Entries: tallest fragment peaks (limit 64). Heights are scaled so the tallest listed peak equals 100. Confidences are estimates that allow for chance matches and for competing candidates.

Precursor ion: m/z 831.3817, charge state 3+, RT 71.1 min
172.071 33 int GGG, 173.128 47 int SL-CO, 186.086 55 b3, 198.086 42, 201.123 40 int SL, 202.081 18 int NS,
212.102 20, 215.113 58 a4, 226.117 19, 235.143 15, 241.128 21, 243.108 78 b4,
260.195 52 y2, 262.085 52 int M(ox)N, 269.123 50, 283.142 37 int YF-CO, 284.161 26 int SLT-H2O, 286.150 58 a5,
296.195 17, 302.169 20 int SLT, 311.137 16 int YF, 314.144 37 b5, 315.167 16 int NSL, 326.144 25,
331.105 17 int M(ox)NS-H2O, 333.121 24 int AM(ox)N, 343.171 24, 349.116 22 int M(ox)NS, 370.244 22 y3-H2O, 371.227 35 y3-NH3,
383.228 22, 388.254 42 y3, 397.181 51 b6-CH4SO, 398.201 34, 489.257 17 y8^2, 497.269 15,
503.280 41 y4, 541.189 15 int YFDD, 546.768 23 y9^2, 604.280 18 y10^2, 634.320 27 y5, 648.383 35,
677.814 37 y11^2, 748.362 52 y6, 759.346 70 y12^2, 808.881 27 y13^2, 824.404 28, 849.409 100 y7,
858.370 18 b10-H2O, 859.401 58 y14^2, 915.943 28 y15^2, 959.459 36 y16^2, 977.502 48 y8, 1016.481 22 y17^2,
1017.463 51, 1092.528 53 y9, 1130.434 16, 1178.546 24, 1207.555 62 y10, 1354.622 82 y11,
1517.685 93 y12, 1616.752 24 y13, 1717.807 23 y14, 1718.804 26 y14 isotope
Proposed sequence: AGGGAM(ox)NSLTVYFDDKTNMDQLK
Estimated confidence: 99%
Modified residues: oxidation on M6; Chemical formula: C105H166N28O38S2; Precursor error: -5.1 ppm; Bonds covered: 19 of 22; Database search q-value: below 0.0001; From protein: Uncharacterized protein (NITMOv2_1768, A0A0K2GB67); Position in protein: 97-119; Measured neutral mass: 2491.123 Da

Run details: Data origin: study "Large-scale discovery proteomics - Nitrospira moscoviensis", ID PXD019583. The analysed material came from Nitrospira moscoviensis. Conditions of this sample: run type: fraction series; strain: M-1; genome: NZ_CP011801.1; material: cells; medium: NOB mineral salts medium with nitrite; setting: membrane bioreactor, steady state; extract: soluble protein fraction, high pH reversed-phase fractionated; fraction: high pH fraction 6. Digestion enzyme: trypsin. The mass spectrometer used for acquisition was Q Exactive.